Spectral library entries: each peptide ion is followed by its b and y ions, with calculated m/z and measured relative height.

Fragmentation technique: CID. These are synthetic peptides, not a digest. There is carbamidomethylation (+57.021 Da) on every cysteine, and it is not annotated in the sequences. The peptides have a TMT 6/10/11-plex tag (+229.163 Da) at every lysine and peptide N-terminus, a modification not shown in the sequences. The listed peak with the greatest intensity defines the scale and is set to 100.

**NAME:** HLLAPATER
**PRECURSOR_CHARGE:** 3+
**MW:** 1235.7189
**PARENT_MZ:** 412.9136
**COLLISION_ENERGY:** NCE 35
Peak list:
(287.15, 100.00) <y5^2>
(332.72, 79.00) <b4^2>
(573.30, 54.00) <y5>
(297.20, 38.99) <b3^2>
(664.43, 37.01) <b4>
(322.67, 18.99) <y6^2>
(480.31, 18.01) <b2>
(593.40, 17.00) <b3>
(644.34, 16.00) <y6>
(476.25, 10.00) <y4>
(367.23, 8.00) <b1>
(381.25, 8.00) <b5^2>
(405.21, 7.00) <y3>
(175.12, 5.00) <y1>
(531.81, 5.00) <b8^2>
(240.66, 3.00) <b2^2>
(379.21, 2.00) <y7^2>
(467.29, 2.00) <b7^2>
(304.16, 1.00) <y2>
(435.76, 1.00) <y8^2>

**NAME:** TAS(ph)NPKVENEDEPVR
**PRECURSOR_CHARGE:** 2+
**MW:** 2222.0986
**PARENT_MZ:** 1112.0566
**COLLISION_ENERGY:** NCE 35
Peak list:
(500.28, 100.00) <y4>
(1723.83, 52.00) <b11>
(1540.82, 43.99) <y11>
(1654.86, 38.99) <y12>
(858.40, 37.01) <y7>
(371.24, 24.00) <y3>
(987.44, 20.00) <y8>
(862.42, 18.01) <b11^2>
(1365.72, 15.00) <b8>
(615.31, 14.00) <y5>
(975.47, 12.00) <b13^2>
(827.93, 11.00) <y12^2>
(1086.51, 10.00) <y9>
(1608.80, 10.00) <b10>
(1236.68, 8.00) <b7>
(1852.87, 8.00) <b12>
(402.26, 7.00) <b2>
(683.30, 7.00) <b4>
(744.35, 7.00) <y6>
(770.91, 7.00) <y11^2>
(1025.00, 7.00) <b14^2>
(911.43, 4.00) <y13^2>
(1443.76, 4.00) <y10>
(926.94, 3.00) <b12^2>
(1137.61, 3.00) <b6>
(331.22, 2.00) <b1>
(569.25, 2.00) <b3>
(1479.76, 2.00) <b9>
(1821.86, 2.00) <y13>
(804.91, 1.00) <b10^2>

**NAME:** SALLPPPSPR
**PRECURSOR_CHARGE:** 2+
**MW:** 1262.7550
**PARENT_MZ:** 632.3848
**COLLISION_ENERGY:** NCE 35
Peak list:
(614.41, 100.00) <b4>
(650.36, 93.99) <y6>
(501.32, 49.00) <b3>
(763.45, 20.00) <y7>
(388.24, 16.00) <b2>
(876.53, 11.00) <y8>
(947.57, 9.00) <y9>
(317.20, 7.00) <b1>
(553.31, 7.00) <y5>
(711.46, 5.00) <b5>
(456.26, 4.00) <y4>
(992.60, 4.00) <b8>
(272.17, 2.00) <y2>

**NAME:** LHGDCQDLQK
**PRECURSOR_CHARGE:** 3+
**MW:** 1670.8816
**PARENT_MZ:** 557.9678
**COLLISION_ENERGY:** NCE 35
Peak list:
(528.24, 100.00) <b7^2>
(504.33, 38.99) <y2>
(584.78, 31.01) <b8^2>
(376.28, 28.00) <y1>
(648.81, 23.00) <b9^2>
(617.42, 16.00) <y3>
(470.73, 11.00) <b6^2>
(732.45, 11.00) <y4>
(406.70, 6.00) <b5^2>
(480.31, 6.00) <b2>
(537.33, 6.00) <b3>
(652.36, 6.00) <b4>
(326.68, 3.00) <b4^2>
(510.77, 3.00) <y6^2>
(343.25, 2.00) <b1>
(812.39, 2.00) <b5>
(1055.48, 2.00) <b7>
(309.21, 1.00) <y3^2>
(665.32, 1.00) <y9^2>
(860.50, 1.00) <y5>
(940.45, 1.00) <b6>

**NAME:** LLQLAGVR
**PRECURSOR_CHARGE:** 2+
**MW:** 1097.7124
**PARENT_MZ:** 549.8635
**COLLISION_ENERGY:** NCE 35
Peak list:
(756.47, 100.00) <y7>
(825.54, 91.02) <b6>
(924.61, 58.98) <b7>
(584.40, 58.01) <b3>
(343.25, 52.00) <b1>
(768.52, 50.98) <b5>
(697.48, 46.00) <b4>
(456.34, 36.01) <b2>
(643.39, 34.01) <y6>
(175.12, 26.00) <y1>
(515.33, 20.00) <y5>
(402.25, 15.00) <y4>
(331.21, 7.00) <y3>
(274.19, 2.00) <y2>

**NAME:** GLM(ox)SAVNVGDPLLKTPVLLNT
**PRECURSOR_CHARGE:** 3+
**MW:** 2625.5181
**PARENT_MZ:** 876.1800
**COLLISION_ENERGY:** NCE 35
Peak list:
(935.55, 100.00) <b14^2>
(986.07, 75.00) <b15^2>
(1084.13, 73.00) <b17^2>
(757.45, 71.00) <y7>
(1140.67, 50.98) <b18^2>
(1197.22, 46.00) <b19^2>
(656.40, 32.01) <y6>
(1189.61, 28.00) <b10>
(855.02, 17.00) <y14^2>
(1114.70, 15.00) <y8>
(719.47, 13.00) <y11^2>
(804.45, 9.00) <b6>
(805.49, 9.00) <y13^2>
(460.28, 8.00) <y4>
(1017.56, 8.00) <b8>
(705.38, 6.00) <b5>
(1074.58, 6.00) <b9>
(918.49, 5.00) <b7>
(776.98, 4.00) <y12^2>
(1399.75, 4.00) <b12>
(557.86, 3.00) <y8^2>
(614.40, 3.00) <y9^2>
(912.05, 3.00) <y15^2>
(347.19, 2.00) <y3>
(559.34, 2.00) <y5>
(961.58, 2.00) <y16^2>
(997.10, 2.00) <y17^2>
(1170.67, 2.00) <y20^2>
(1227.79, 2.00) <y9>
(1512.83, 2.00) <b13>
(1609.97, 2.00) <y13>
(670.94, 1.00) <y10^2>
(1114.13, 1.00) <y19^2>
(1340.87, 1.00) <y10>
(1437.92, 1.00) <y11>

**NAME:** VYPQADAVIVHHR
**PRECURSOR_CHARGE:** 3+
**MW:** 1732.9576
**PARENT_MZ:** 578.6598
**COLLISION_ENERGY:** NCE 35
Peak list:
(548.31, 100.00) <y4>
(661.39, 89.11) <y5>
(788.45, 76.07) <b5>
(449.24, 69.58) <y3>
(492.30, 69.58) <b2>
(780.43, 63.04) <b12^2>
(416.25, 39.14) <y7^2>
(711.90, 39.14) <b11^2>
(312.18, 30.44) <y2>
(760.46, 30.44) <y6>
(974.51, 30.44) <b7>
(903.48, 28.27) <b6>
(717.41, 26.10) <b4>
(831.49, 26.10) <y7>
(331.20, 23.91) <y5^2>
(473.76, 23.91) <y8^2>
(175.12, 17.40) <y1>
(1073.58, 17.40) <b8>
(380.73, 15.22) <y6^2>
(509.28, 15.22) <y9^2>
(946.52, 13.05) <y8>
(703.37, 10.87) <y12^2>
(274.66, 8.70) <y4^2>
(621.84, 8.70) <y11^2>
(329.24, 6.52) <b1>
(589.35, 6.52) <b3>
(1017.56, 6.52) <y9>
(1285.74, 6.52) <b10>
(225.12, 4.35) <y3^2>
(1186.67, 2.17) <b9>

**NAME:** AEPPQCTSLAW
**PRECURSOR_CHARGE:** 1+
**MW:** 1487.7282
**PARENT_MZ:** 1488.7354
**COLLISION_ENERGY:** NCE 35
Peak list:
(1059.49, 100.00) <y9>
(1284.65, 77.98) <b10>
(1213.61, 41.99) <b9>
(1100.52, 16.00) <b8>
(1013.49, 8.00) <b7>
(752.41, 5.00) <b5>
(912.44, 5.00) <b6>
(430.25, 4.00) <b2>
(527.30, 2.00) <b3>
(962.44, 2.00) <y8>
(1188.54, 2.00) <y10>